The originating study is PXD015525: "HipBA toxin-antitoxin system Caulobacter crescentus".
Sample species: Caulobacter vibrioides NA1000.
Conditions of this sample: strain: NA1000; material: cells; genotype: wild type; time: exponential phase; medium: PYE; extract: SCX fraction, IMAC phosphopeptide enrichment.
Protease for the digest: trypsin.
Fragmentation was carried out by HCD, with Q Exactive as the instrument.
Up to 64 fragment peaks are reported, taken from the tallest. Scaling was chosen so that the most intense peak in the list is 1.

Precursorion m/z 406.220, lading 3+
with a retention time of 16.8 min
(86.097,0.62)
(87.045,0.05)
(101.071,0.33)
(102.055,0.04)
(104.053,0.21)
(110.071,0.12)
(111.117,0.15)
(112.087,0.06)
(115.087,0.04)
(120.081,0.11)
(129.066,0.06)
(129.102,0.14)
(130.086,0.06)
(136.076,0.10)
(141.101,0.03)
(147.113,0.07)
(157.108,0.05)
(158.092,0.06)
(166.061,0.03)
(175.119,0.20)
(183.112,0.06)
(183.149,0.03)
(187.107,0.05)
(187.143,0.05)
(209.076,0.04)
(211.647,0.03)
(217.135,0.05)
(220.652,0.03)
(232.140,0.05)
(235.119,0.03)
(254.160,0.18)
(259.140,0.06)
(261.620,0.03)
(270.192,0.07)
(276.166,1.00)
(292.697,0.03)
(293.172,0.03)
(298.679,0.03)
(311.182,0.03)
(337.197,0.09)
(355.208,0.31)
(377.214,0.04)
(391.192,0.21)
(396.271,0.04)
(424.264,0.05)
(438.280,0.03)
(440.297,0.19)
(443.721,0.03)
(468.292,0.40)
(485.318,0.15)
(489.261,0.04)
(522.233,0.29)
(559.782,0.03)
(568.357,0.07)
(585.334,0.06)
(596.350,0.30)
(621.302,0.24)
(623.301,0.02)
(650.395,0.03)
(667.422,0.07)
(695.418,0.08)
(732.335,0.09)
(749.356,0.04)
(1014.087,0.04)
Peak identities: 175.119 y1 +R, 276.166 y2 +T, 391.192 y3 +D, 522.233 y4 +M, 261.620 y4^2+, 621.302 y5 +V, 749.356 y6 +Q, 254.160 b2 +RP, 355.208 b3 +T, 468.292 b4 +I, 596.350 b5 +Q, 298.679 b5^2+, 695.418 b6 +V, 157.108 y1-H2O, 158.092 y1-NH3, 259.140 y2-NH3, 732.335 y6-NH3, 337.197 b3-H2O, 440.297 a4, 568.357 a5, 667.422 a6, 86.097 imm L/I, 101.071 imm Q, 104.053 imm M, 112.087 imm R-NH3
Interpretation: RPTIQVMDTR, probability 65%; alternatively RPTLQVMDTR, probability 30%
Mass alone cannot separate the I and L versions.
Measured neutral mass: 1215.638 Da